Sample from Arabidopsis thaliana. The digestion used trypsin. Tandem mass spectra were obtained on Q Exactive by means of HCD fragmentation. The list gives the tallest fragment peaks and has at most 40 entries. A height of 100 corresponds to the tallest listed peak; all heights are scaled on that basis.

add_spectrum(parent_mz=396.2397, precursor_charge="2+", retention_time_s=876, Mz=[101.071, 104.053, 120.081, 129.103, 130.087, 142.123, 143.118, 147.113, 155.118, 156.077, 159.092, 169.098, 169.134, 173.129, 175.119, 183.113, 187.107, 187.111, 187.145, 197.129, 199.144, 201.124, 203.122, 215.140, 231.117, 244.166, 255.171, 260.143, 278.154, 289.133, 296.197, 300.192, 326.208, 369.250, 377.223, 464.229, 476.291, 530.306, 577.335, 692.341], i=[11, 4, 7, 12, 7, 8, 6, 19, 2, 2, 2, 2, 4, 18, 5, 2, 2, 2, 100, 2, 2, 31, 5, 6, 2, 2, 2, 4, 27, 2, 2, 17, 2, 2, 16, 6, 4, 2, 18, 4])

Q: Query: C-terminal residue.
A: That is lysine (K).

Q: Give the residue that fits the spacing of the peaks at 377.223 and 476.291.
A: Taking the difference yields 99.068, in agreement with valine (V), residue mass 99.068.

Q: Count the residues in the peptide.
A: A total of 7 residues.

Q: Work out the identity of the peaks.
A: 147.113 y1 +K; 278.154 y2 +M; 377.223 y3 +V; 476.291 y4 +V; 577.335 y5 +T; 215.140 b2 +TI; 129.103 y1-18; 130.087 y1-17; 260.143 y2-18; 197.129 b2-18; 187.145 a2; 173.129 internal TV-28; 183.113 internal TV-18; 199.144 internal VV; 201.124 internal TV; 203.122 internal VM-28; 231.117 internal VM; 300.192 internal TVV; 104.053 imm. M

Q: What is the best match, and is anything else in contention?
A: {"TITVVMK": "99%"}

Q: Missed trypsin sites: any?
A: It has none.

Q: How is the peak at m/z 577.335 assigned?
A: m/z 577.335: y5, the last 5 residues (TVVMK), charge 1+.